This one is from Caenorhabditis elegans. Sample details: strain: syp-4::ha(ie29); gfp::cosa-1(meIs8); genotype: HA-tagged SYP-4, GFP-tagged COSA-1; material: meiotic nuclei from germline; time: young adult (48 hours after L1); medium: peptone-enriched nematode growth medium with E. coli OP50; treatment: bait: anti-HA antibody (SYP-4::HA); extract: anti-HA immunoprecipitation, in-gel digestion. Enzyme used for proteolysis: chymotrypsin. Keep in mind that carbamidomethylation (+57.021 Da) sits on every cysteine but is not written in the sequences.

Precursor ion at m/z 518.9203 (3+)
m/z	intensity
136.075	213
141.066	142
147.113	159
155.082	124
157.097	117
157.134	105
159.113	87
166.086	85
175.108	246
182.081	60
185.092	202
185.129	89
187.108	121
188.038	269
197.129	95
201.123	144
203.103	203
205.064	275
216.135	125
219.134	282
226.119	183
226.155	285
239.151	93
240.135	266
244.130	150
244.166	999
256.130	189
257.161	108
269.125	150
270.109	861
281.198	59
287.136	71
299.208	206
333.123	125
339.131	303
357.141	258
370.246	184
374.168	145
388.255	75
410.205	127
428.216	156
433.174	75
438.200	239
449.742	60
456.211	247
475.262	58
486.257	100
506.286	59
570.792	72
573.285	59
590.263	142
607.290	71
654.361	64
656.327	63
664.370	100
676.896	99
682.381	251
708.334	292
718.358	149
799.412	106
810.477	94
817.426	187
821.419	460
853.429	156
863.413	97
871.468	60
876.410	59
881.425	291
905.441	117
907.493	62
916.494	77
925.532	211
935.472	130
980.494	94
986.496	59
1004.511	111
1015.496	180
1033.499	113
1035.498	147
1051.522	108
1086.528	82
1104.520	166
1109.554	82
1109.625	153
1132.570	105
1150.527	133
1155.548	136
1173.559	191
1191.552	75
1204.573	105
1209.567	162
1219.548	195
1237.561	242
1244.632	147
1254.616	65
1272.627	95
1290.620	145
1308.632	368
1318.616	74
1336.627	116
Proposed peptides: {"GM(+15.99)QKEKYPGDSVVT": "99%"}
Formula: C66H107N17O24S
Theoretical neutral mass: 1553.7396 Da
Backbone bonds with an ion: 9 of 13
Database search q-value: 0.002
Source protein: Propionyl-CoA carboxylase beta chain, mitochondrial (pccb-1, Q20676)
Residues: 92-105
Species: Caenorhabditis elegans
Measured neutral mass: 1553.739 Da
Order not shown by the fragments: G1-M2, K4-E5, P8-G9, V13-T14
Peak identities:
m/z 136.075: Y immonium
m/z 141.066: b2-CH4SO+
m/z 201.123: y2-H2O+
m/z 205.064: b2+
m/z 219.134: y2+
m/z 269.125: b3-CH4SO+
m/z 333.123: b3+
m/z 590.263: b5+
m/z 654.361: b6-CH4SO+
m/z 656.327: y7-H2O+
m/z 718.358: b6+
m/z 817.426: b7-CH4SO+
m/z 853.429: a7+
m/z 863.413: b7-H2O+
m/z 881.425: b7+
m/z 1035.498: b9+
m/z 1086.528: b10-CH4SO+
m/z 1150.527: b10+
m/z 1173.559: b11-CH4SO+
m/z 1209.567: a11+
m/z 1219.548: b11-H2O+
m/z 1237.561: b11+
m/z 1272.627: b12-CH4SO+
m/z 1308.632: a12+
m/z 1318.616: b12-H2O+
m/z 1336.627: b12+